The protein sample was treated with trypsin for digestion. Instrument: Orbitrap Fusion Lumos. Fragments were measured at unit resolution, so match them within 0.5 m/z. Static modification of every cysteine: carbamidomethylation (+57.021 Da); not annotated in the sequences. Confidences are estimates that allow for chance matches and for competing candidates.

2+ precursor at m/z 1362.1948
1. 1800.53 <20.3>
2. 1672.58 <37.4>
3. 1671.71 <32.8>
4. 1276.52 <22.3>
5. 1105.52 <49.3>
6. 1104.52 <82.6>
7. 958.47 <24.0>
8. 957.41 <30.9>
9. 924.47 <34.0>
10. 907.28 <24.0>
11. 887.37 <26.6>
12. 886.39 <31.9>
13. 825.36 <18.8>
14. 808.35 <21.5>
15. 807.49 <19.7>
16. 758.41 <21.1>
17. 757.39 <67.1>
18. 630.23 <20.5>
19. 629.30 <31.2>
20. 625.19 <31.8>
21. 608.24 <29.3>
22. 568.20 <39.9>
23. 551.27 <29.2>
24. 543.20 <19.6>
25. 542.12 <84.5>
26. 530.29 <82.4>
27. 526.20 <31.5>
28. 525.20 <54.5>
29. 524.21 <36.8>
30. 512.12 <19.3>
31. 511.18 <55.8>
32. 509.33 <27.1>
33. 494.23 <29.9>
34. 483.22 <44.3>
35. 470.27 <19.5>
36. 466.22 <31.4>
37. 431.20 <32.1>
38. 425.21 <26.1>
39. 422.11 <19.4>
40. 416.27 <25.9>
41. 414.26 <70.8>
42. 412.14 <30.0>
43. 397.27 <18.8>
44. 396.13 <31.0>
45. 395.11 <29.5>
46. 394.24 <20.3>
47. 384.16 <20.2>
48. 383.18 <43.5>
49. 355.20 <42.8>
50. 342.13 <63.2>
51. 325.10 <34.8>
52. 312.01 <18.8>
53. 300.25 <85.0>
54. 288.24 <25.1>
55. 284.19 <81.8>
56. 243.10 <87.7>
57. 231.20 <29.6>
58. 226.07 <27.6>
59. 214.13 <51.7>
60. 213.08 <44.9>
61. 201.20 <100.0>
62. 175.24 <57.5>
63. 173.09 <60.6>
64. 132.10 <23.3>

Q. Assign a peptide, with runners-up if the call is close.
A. {"SLVNQPDAVGAPINAGDFAEQVNQIR": "99%"}

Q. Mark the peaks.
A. 201.20 -> b2; 300.25 -> b3; 542.12 -> b5; 1104.52 -> y9; 530.29 -> y4; 414.26 -> b4; 757.39 -> y6; 173.09 -> a2; 175.24 -> y1; 525.20 -> b5-NH3; 1105.52 -> y9 isotope; 1672.58 -> y15 isotope; 524.21 -> b5-H2O; 924.47 -> b9; 1671.71 -> y15; 886.39 -> y7; 629.30 -> y5; 396.13 -> b4-H2O; 957.41 -> y8; 416.27 -> y3; 288.24 -> y2; 958.47 -> y8 isotope; 907.28 -> b9-NH3; 1276.52 -> y11; 808.35 -> b8-NH3; 758.41 -> y6 isotope; 807.49 -> b8-H2O; 543.20 -> b5 isotope; 825.36 -> b8